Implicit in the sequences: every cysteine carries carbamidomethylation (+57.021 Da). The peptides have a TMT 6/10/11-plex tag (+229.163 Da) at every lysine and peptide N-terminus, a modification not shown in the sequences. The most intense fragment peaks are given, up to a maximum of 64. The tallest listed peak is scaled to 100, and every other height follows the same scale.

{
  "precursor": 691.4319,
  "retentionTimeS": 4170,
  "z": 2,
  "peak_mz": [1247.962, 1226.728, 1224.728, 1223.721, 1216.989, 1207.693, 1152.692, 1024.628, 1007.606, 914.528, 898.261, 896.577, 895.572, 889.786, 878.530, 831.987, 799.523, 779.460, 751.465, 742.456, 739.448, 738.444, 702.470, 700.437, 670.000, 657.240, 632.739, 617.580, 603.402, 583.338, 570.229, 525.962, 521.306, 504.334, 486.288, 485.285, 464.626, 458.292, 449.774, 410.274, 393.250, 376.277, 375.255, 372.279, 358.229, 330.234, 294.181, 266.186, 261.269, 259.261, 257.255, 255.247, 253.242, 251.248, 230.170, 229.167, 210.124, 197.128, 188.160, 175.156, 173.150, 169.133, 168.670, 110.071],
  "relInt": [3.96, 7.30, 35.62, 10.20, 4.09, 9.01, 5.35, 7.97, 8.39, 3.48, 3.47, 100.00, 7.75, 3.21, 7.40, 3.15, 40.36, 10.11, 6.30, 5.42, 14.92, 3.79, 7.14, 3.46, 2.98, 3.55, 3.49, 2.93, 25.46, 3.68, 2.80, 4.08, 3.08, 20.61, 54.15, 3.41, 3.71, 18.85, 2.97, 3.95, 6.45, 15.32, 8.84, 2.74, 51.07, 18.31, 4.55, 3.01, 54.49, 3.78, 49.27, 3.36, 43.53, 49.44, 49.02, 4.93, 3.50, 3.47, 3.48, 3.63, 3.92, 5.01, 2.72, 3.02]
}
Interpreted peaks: 376.28 [y(1)]; 504.33 [y(2)]; 603.40 [y(3)]; 702.47 [y(4)]; 799.52 [y(5)]; 896.58 [y(6)]; 1024.63 [y(7)]; 358.23 [b(1)]; 486.29 [b(2)]; 583.34 [b(3)]; 779.46 [b(5)]; 878.53 [b(6)]; 1007.61 [y(7)-NH3]; 330.23 [a(1)]; 458.29 [a(2)]; 751.47 [a(5)]; 169.13 [internal PV-CO]; 197.13 [internal PV]; 294.18 [internal PPV]; 393.25 [internal PPVV]; 521.31 [internal PPVVQ]; 230.17 [intact tag]
Best match: QQPPVVQK
Est. probability: 0.99
Mods: only the fixed ones
Calculated mass: 1380.8495 Da
Error: -0.2 ppm
Explained intensity: 54%
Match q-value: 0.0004
Source protein: PDZ domain-containing protein GIPC (MGAL_10B080957, A0A8B6EDJ9)
Protein's organism: Mytilus galloprovincialis

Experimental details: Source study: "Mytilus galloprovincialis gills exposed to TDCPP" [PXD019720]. Biological source: Mytilus galloprovincialis. Digestion enzyme: trypsin. Tandem mass spectra were obtained on LTQ Orbitrap Elite.